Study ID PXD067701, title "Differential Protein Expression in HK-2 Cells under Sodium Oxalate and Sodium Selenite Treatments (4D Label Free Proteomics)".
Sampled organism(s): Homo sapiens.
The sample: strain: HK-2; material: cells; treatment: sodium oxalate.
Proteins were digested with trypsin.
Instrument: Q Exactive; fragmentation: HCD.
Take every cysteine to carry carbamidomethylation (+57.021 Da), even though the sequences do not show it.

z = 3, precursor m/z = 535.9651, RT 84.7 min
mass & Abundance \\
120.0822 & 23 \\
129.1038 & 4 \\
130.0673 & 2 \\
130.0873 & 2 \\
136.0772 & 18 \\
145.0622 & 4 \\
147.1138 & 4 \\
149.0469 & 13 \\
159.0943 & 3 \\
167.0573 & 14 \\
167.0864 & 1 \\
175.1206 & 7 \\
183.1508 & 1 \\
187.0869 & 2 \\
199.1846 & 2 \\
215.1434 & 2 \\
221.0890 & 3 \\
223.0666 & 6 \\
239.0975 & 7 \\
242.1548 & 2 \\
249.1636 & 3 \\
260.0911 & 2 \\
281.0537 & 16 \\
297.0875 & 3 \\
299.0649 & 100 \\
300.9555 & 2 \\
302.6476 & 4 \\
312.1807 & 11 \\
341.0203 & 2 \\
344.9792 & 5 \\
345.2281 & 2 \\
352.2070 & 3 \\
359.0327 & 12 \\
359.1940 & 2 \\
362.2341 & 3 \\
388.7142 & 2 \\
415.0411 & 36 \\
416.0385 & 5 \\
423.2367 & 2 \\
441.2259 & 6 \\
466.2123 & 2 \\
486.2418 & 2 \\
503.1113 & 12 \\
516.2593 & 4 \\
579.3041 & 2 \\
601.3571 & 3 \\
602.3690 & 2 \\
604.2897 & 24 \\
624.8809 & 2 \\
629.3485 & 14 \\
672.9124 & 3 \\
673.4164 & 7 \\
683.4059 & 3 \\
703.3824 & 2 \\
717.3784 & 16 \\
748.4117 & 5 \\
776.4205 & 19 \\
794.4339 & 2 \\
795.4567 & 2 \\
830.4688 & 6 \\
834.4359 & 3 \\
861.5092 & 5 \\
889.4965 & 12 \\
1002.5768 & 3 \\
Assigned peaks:
mz,ion
175.1206,y(1) +R
312.1807,y(2) +H
441.2259,y(3) +E
604.2897,y(4) +Y
302.6476,y(4)++
717.3784,y(5) +I
359.1940,y(5)++
830.4688,y(6) +L
516.2593,b(4)
629.3485,b(5) +L
776.4205,b(6) +F
388.7142,b(6)++
889.4965,b(7) +L
1002.5768,b(8) +I
861.5092,a(7)
120.0822,immonium F
136.0772,immonium Y
Candidate sequences:
#1 DRPFLFLIYEHR (almost certain, 99%)
Mods: none | Formula: C77H112N20O18 | Calculated mass: 1604.8463 Da | Precursor error: +16.9 ppm | Intensity explained: 35% | Backbone bonds with an ion: 8 of 11 | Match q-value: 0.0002 | Precursor neutral mass: 1604.873 Da | Peptide ends: one end was not made by the enzyme | Order not fixed by the main ion series: D1-F4